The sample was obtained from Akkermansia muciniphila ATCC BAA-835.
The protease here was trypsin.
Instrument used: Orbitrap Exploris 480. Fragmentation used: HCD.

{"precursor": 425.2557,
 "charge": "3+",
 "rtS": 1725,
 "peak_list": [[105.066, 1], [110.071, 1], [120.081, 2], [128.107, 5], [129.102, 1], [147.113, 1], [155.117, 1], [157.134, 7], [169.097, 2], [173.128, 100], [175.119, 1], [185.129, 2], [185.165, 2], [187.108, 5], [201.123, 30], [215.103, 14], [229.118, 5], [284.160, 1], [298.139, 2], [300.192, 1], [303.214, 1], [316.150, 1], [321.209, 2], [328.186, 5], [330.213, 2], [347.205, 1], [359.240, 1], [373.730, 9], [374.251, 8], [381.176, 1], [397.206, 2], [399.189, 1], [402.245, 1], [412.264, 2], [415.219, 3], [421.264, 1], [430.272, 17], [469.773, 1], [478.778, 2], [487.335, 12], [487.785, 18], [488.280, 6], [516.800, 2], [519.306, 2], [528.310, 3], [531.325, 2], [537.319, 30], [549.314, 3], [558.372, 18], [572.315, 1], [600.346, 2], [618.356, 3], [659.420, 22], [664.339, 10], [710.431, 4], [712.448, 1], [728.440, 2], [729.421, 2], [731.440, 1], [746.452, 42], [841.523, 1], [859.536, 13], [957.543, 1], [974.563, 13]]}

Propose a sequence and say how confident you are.
SIVDLSTALARK
P(correct): 0.99

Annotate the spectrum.
y1 = 147.113, y2 = 303.214, y3 = 374.251, y4 = 487.335, y5 = 558.372, y6 = 659.420, y6++ = 330.213, y7 = 746.452, y7++ = 373.730, y8 = 859.536, y8++ = 430.272, y9 = 974.563, y9++ = 487.785, y10++ = 537.319, b2 = 201.123, b3 = 300.192, b4 = 415.219, y1-H2O = 129.102, y6-H2O++ = 321.209, y7-H2O = 728.440, y7-NH3 = 729.421, y8-H2O = 841.523, y8-H2O++ = 421.264, y9-NH3 = 957.543, y9-H2O++ = 478.778, b4-H2O = 397.206, a2 = 173.128, AL-CO internal = 157.134, AL internal = 185.129, VD-CO internal = 187.108, VD internal = 215.103, DL internal = 229.118, DLS-H2O internal = 298.139, DLS internal = 316.150, IVD internal = 328.186, ALAR internal = 412.264

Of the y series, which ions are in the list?
y1, y2, y3, y4, y5, y6, y7, y8, y9 and y10.

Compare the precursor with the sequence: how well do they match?
The calculated m/z equals 425.2540; accordingly, the error equals +4.0 ppm.